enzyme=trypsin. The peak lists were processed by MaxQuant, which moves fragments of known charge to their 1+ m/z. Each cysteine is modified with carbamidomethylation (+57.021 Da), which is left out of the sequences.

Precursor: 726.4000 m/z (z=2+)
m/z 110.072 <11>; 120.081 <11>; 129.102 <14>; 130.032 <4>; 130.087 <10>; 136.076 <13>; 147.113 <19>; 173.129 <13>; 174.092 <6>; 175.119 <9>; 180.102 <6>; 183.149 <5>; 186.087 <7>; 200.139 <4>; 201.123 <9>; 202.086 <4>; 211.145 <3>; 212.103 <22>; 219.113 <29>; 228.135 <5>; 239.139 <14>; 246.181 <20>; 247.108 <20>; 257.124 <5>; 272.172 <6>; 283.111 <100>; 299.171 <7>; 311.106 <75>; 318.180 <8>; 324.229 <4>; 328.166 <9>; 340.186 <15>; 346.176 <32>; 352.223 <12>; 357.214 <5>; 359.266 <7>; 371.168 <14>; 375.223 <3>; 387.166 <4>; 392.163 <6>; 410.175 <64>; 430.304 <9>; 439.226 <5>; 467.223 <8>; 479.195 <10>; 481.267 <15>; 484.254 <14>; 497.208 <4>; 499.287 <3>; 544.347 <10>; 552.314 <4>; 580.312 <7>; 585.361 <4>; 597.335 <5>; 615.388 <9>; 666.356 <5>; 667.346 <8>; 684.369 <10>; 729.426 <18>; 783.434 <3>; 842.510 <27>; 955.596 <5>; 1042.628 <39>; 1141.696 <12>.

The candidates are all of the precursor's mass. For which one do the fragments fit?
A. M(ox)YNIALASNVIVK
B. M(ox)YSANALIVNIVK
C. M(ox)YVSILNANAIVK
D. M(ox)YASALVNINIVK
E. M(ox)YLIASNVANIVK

C, M(ox)YVSILNANAIVK. Matched b and y fragment ions: 5 for A, 5 for B, 14 for C, 5 for D and 6 for E.

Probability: 99%
Explained peaks:
* 129.102 = y1-H2O
* 130.087 = y1-NH3
* 136.076 = imm. Y
* 147.113 = y1
* 173.129 = internal-SI-CO
* 186.087 = internal-NA
* 200.139 = internal-LN-CO
* 201.123 = internal-SI
* 228.135 = internal-LN
* 246.181 = y2
* 247.108 = b2-CH4SO
* 257.124 = internal-ANA
* 283.111 = a2
* 299.171 = internal-LNA
* 311.106 = b2
* 346.176 = b3-CH4SO
* 359.266 = y3
* 371.168 = internal-NANA
* 392.163 = b3-H2O
* 410.175 = b3
* 430.304 = y4
* 479.195 = b4-H2O
* 497.208 = b4
* 544.347 = y5
* 615.388 = y6
* 729.426 = y7
* 842.510 = y8
* 955.596 = y9
* 1042.628 = y10
* 1141.696 = y11